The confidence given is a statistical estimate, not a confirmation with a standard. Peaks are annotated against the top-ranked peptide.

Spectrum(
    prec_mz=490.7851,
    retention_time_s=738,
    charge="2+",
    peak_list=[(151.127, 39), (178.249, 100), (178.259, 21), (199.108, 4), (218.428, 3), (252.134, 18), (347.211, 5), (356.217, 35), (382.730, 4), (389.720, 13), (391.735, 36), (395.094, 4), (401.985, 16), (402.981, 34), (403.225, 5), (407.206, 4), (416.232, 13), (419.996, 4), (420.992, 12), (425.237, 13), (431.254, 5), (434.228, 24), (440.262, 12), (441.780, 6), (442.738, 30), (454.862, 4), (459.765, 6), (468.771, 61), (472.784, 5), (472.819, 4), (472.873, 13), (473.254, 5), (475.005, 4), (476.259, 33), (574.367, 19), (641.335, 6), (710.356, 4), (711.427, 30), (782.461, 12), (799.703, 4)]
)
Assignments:
  574.367 y5
  711.427 y6 +H
  356.217 y6^2
  782.461 y7 +A
  391.735 y7^2
  440.262 y8^2 +P
  199.108 b2 +TP
  407.206 b4 +AH
  389.720 b7^2 +SRK
  425.237 b8^2 +A
  347.211 y6-18^2
  382.730 y7-18^2
  431.254 y8-18^2
  252.134 b3-18
  416.232 b8-18^2
Putative IDs:
  TPAHSRKAL: almost certain, 99%
Molecular formula: C42H73N15O12; Error: -0.7 ppm; Neutral mass: 979.556 Da; Order not shown by the fragments: S5-K7

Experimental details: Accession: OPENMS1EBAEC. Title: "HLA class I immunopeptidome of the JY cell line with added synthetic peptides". Species of origin: Homo sapiens. There was no protease digestion in this experiment. The fragmentation method was CID.